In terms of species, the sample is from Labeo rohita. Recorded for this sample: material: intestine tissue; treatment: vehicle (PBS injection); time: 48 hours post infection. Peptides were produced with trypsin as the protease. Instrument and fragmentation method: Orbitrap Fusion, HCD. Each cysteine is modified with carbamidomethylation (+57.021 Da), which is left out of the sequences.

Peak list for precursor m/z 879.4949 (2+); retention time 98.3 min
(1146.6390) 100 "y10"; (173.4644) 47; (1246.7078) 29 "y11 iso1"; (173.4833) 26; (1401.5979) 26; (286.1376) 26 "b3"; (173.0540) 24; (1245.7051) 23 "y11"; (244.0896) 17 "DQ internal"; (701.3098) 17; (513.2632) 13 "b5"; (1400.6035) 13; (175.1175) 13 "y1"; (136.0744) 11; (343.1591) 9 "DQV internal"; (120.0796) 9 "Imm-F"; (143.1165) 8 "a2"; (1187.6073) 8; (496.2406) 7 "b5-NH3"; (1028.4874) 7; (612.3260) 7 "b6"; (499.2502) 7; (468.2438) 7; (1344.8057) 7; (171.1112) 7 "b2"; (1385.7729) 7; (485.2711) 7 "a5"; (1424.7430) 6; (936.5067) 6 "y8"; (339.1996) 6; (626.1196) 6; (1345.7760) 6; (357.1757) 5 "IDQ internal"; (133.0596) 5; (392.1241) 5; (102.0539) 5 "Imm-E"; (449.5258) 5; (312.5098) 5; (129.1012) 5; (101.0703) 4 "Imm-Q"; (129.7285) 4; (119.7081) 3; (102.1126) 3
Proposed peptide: GIDQVVPLFVTTALER [very likely, 90%]
Modifications: none
Cleavages seen: 6 of 15
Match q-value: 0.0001
Neutral mass: 1756.975 Da